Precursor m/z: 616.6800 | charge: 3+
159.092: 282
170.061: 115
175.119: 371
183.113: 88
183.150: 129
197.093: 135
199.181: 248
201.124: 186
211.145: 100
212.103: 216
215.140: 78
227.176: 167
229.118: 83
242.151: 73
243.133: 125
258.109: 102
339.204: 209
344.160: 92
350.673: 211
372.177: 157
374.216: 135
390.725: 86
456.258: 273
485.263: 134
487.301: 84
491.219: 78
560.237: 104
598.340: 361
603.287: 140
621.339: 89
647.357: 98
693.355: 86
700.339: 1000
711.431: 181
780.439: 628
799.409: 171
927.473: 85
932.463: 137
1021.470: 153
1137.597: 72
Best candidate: ILLEELPLQVPNDQAR, confident
Theoretical neutral mass: 1847.0153 Da | Matched intensity: 55% | Protein: Twinfilin (101740059, A0A8R2AQZ4) | Position in protein: 220-235 | Order taken from the database: L3-L6, P7-L8, N12-D13, Q14-A15
Labelled peaks:
175.12 y1
374.22 y3
603.29 y5
700.34 y6
350.67 y6²⁺
799.41 y7
927.47 y8
1137.60 y10
227.18 b2
711.43 b6
199.18 a2
183.15 int LP-CO
211.15 int LP
212.10 int PN
215.14 int LE-CO
242.15 int LQ
243.13 int LE
339.20 int PLQ
372.18 int LEE
485.26 int LLEE

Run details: The sample material stems from Bombyx mori. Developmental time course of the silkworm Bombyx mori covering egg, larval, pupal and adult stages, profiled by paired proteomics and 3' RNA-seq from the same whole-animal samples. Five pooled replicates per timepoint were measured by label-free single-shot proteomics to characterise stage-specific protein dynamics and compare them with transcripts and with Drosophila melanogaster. Conditions of this sample: material: whole animal; time: egg, freshly laid (white); stage: egg. Peptides were generated by digestion with trypsin. For these measurements the instrument was Orbitrap Exploris 480 and fragmentation was done by HCD.